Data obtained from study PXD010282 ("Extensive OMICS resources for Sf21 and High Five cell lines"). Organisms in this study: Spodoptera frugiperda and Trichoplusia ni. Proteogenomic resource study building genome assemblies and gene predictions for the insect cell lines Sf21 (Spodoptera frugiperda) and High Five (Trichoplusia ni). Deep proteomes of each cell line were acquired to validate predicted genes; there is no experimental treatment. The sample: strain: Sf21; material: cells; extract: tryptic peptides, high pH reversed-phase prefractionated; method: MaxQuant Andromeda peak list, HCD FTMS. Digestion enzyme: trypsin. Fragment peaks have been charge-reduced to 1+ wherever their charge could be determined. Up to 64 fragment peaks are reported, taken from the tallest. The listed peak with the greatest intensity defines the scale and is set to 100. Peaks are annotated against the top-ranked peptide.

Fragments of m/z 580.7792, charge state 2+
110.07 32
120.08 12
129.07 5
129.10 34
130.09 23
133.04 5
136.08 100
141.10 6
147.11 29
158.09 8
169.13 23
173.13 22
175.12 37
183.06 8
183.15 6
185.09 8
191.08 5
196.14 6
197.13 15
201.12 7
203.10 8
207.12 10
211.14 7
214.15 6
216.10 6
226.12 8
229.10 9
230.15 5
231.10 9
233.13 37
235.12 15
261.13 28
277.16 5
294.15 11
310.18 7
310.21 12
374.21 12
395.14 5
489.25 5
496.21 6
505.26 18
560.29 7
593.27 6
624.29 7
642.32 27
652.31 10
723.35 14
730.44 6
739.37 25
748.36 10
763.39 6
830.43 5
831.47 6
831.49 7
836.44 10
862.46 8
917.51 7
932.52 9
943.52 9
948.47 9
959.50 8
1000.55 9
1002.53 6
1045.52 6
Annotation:
147.11,y1
294.15,y2
624.29,y5
374.21,b3
129.10,y1-18
130.09,y1-17
230.15,y2-64
489.25,y4-64
560.29,y5-64
723.35,y6-64
836.44,y7-64
197.13,b2-64
310.21,b3-64
233.13,a2
395.14,int. YAC(cam)
133.04,Imm-C(cam)
136.08,Imm-Y
Top hit: M(ox)LLYAC(cam)VM(ox)K
Conf.: confident
PTMs: oxidation on M1, carbamidomethylation on C6 and oxidation on M8
Monoisotopic mass: 1159.5440 Da
Mass error: -0.1 ppm
Explained intensity: 40%
Backbone bonds with an ion: 4 of 8
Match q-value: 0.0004
Precursor neutral mass: 1159.544 Da